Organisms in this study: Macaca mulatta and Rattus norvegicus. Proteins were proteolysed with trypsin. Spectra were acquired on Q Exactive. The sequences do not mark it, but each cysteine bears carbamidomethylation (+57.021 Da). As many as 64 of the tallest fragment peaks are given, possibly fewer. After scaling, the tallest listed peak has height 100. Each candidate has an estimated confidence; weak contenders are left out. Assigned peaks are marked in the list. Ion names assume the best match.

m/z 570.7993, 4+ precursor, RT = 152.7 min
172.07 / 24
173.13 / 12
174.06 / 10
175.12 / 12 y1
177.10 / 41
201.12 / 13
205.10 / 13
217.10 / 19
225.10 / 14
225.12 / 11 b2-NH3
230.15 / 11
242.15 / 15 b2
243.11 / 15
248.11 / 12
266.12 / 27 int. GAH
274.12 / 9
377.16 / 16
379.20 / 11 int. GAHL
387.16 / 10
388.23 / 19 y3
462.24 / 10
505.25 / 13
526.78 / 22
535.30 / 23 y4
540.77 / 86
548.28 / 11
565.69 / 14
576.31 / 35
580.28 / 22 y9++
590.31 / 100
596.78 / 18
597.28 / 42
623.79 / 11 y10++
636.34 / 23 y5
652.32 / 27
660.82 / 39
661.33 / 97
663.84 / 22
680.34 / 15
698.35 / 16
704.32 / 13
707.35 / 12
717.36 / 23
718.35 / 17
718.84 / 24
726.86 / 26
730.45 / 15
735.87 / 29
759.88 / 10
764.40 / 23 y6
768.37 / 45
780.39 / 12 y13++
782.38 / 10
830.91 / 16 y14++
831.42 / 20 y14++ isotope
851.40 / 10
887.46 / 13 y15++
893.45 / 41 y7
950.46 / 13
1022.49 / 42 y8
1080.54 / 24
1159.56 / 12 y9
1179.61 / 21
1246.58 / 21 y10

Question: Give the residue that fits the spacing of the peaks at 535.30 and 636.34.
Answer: Subtraction gives 101.04, which matches the residue mass of threonine (T) (101.05).

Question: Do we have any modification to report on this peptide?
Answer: Nope.

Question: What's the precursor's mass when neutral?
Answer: Take the m/z, subtract 1.00728, multiply what remains by 4, and you get 2279.168 Da.

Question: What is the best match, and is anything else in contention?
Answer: LQGAHLTSILSHEEQTFVNR - 99%

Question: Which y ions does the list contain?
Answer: y1, y3, y4, y5, y6, y7, y8, y9, y10, y13, y14 and y15.

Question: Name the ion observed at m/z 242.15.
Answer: m/z 242.15 is b2: the first 2 residues (LQ), charge 1+.